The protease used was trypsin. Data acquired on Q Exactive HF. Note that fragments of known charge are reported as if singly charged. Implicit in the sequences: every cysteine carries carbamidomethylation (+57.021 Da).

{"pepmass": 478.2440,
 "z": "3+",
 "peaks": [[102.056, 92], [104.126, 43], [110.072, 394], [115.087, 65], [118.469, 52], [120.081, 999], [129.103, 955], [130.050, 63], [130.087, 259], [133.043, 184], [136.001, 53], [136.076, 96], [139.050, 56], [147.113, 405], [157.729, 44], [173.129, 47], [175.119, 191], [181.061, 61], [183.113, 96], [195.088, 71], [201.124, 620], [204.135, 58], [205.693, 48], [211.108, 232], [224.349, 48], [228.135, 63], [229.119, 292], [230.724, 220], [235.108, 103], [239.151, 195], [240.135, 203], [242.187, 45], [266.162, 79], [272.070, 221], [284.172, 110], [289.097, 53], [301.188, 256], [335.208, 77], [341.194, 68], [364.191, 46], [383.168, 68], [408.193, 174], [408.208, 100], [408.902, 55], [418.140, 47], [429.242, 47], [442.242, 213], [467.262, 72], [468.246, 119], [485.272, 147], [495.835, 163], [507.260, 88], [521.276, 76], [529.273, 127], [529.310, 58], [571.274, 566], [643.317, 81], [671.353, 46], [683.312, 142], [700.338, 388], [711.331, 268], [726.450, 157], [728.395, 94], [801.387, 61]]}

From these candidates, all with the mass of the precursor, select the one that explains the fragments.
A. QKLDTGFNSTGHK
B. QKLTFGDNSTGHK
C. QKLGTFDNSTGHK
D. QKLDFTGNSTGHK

Answer: D
In terms of matched b and y ions, the counts are 7 for A, 7 for B, 6 for C and 9 for D.

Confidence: 0.99
Peak assignments: 120.081 F immonium; 129.103 y_1-H2O; 147.113 y_1; 110.072 H immonium; 700.338 y_7; 130.087 y_1-NH3; 442.242 y_4; 240.135 b_2-NH3; 239.151 b_2-H2O; 485.272 b_4; 683.312 y_7-NH3; 529.273 y_5; 468.246 b_4-NH3; 284.172 y_2; 643.317 y_6; 266.162 y_2-H2O; 467.262 b_4-H2O; 341.194 y_3; 383.168 int. STGH; 801.387 y_8